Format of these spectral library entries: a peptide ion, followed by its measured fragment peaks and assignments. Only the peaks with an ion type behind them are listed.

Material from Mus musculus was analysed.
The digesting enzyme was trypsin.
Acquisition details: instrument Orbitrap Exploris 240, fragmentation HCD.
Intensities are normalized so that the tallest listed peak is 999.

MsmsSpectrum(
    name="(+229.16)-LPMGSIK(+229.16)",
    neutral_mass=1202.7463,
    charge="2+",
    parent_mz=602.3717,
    mz=[201.102, 229.097, 230.166, 286.118, 315.254, 343.249, 373.148, 376.270, 431.251, 440.300, 486.230, 489.352, 543.344, 571.339, 576.383, 615.393, 628.359, 633.403, 687.397, 715.389, 764.440, 800.476, 828.470, 843.481, 861.491],
    height=[63, 32, 999, 25, 402, 412, 50, 247, 23, 22, 20, 83, 18, 30, 77, 14, 27, 276, 18, 68, 176, 23, 26, 49, 982],
    assignment=["PM-CO internal", "PM internal", "tag ion", "PMG internal", "a1", "b1", "PMGS internal", "y1", "y6++", "b2", "PMGSI internal", "y2", "a3", "b3", "y3", "y4-H2O", "b4", "y4", "a5", "b5", "y5", "a6", "b6", "y6-H2O", "y6"]
)
Estimated probability: 99%

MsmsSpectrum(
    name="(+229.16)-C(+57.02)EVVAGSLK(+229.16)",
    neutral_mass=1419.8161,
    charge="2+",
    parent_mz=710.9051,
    mz=[230.166, 362.200, 376.270, 390.195, 489.353, 491.241, 519.236, 576.383, 590.308, 618.302, 633.404, 686.428, 689.375, 701.898, 704.439, 717.368, 760.410, 788.404, 803.506, 845.425, 902.572, 904.461, 914.443, 932.455, 1013.603, 1017.542, 1027.526, 1031.614, 1045.535],
    height=[926, 243, 498, 319, 200, 266, 999, 188, 293, 938, 575, 27, 121, 53, 791, 814, 31, 430, 488, 258, 254, 67, 84, 343, 31, 43, 74, 156, 81],
    assignment=["tag ion", "a1", "y1", "b1", "y2", "a2", "b2", "y3", "a3", "b3", "y4", "y5-H2O", "a4", "p-H2O++", "y5", "b4", "a5", "b5", "y6", "b6", "y7", "a7", "b7-H2O", "b7", "y8-H2O", "a8", "b8-H2O", "y8", "b8"]
)
Estimated probability: 99%